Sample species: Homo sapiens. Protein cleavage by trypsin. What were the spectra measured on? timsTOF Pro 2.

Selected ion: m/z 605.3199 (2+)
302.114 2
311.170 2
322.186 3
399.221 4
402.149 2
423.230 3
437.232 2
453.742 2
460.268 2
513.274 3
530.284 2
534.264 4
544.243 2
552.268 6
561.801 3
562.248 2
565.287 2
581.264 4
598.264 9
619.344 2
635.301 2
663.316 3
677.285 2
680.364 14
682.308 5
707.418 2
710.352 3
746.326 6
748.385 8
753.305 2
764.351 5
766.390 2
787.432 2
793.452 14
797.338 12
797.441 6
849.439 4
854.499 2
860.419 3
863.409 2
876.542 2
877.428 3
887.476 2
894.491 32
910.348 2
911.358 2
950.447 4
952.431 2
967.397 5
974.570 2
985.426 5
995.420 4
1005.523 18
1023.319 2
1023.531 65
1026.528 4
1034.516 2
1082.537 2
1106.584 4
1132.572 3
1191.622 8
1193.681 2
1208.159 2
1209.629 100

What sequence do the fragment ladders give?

The 2+ precursor ion, m/z 605.3199, has neutral mass 1208.625 Da.

Stepping through the y ions from the C-terminus, beginning from water plus a proton (19.018):
y ion 423.230: +404.212 = a gap, left open
y ion 552.268: +129.038 = E
y ion 680.364: +128.096 = K
y ion 793.452: +113.088 = L/I
y ion 894.491: +101.039 = T
y ion 1023.531: +129.040 = E
From the end of the y ladder to the whole peptide (MH+): 186.10 = tentatively S + V, order unknown

b fragments, read from the N-terminus, starting with one proton (1.007):
b ion 530.284: +529.277 = a gap, left open
b ion 787.432: +257.148 = tentatively E + K, or R + T, order unknown
b ion 950.447: +163.015 = M(+31.99)
The gap from the last b ion to the whole peptide (MH+, less water) is 241.17, which corresponds to tentatively K + L/I, order unknown

Putting the steps together: {186.10}ETLKEM(+31.99){241.17}. This is not a full sequence. Any L could be I.

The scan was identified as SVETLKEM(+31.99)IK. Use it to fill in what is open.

186.10: SV, 186.100 by calculation
241.17: IK, 241.179 by calculation
Peptide mass: 1208.632 Da (calculated).

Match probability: 90%
Explained peaks:
m/z 423.230: y3
m/z 530.284: b5
m/z 534.264: y4-H2O
m/z 552.268: y4
m/z 561.801: y9^2
m/z 680.364: y5
m/z 787.432: b7
m/z 793.452: y6
m/z 894.491: y7
m/z 950.447: b8
m/z 1005.523: y8-H2O
m/z 1023.531: y8
m/z 1209.629: prec